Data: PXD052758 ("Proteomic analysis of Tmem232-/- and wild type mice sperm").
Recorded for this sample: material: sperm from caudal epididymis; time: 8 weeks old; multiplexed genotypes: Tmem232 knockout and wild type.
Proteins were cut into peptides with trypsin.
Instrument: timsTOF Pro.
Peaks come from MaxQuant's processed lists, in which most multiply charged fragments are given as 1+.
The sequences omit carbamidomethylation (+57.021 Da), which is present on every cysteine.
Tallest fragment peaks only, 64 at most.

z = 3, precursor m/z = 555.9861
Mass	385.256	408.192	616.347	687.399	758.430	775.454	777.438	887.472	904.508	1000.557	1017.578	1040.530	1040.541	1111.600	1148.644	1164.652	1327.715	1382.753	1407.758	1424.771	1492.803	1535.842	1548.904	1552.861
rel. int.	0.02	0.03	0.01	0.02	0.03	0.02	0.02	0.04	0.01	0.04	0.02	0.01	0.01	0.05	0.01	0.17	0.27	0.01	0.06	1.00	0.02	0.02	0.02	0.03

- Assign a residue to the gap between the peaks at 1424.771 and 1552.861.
  The interval measures 128.090 and matches lysine (K), residue mass 128.095.

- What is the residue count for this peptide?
  13 amino acid residues.

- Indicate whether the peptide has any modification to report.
  No, none.

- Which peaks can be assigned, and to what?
  y3 +PIR at 385.26; y6 +AYR at 775.45; y7 +E at 904.51; y8 +L at 1017.58; y9 +F at 1164.65; y10 +Y at 1327.72; y11 +P at 1424.77; y12 +K at 1552.86; y5-17 at 687.40; y6-17 at 758.43; y7-17 at 887.47; y8-17 at 1000.56; y11-17 at 1407.76; y12-17 at 1535.84; internal PYF at 408.19

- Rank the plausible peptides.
  1) LKPYFLEAYRPIR (firm, 99%)

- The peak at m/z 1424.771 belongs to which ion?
  At m/z 1424.771 the ion is y11, which denotes the last 11 residues (PYFLEAYRPIR), charge 1+.

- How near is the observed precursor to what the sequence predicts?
  Error -2.3 ppm vs. calculated m/z 555.9874.